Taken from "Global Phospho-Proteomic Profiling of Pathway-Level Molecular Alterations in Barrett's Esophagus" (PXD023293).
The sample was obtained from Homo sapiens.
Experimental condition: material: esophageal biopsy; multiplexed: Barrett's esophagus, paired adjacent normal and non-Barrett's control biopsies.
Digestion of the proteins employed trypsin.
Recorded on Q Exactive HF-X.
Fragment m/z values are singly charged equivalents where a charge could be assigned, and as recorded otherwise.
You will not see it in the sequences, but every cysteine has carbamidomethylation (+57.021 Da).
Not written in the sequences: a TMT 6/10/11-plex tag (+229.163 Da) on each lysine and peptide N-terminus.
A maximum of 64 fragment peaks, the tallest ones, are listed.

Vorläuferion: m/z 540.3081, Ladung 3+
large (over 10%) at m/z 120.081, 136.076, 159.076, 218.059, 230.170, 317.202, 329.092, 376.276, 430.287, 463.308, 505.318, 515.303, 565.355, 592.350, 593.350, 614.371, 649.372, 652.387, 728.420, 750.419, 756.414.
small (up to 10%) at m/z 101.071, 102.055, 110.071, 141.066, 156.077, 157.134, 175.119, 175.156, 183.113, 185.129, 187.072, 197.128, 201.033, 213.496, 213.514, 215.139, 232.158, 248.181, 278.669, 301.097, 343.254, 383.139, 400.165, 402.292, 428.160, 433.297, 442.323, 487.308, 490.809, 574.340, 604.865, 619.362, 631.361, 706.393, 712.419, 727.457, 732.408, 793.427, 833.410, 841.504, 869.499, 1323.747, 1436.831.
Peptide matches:
- SIYYITGESK (confidence 0.99)
Mods: only the fixed ones | Share of listed intensity explained: 68% | Backbone bonds with an ion: 9 of 9 | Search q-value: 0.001 | Residues whose order the peaks leave open: none
What each peak is: {"immonium E": 102.055, "immonium Y": 136.076, "internal TG-H2O": 141.066, "internal TG": 159.076, "internal GE": 187.072, "internal IT-H2O": 197.128, "internal IT": 215.139, "intact tag": 230.170, "y2^2": 232.158, "b1": 317.202, "y1": 376.276, "a2": 402.292, "b2": 430.287, "y2": 463.308, "a3": 565.355, "y3-H2O": 574.340, "y3": 592.350, "b3": 593.350, "y4-H2O": 631.361, "y4": 649.372, "a4": 728.420, "y5-H2O": 732.408, "y5": 750.419, "b4": 756.414, "a5": 841.504, "b5": 869.499}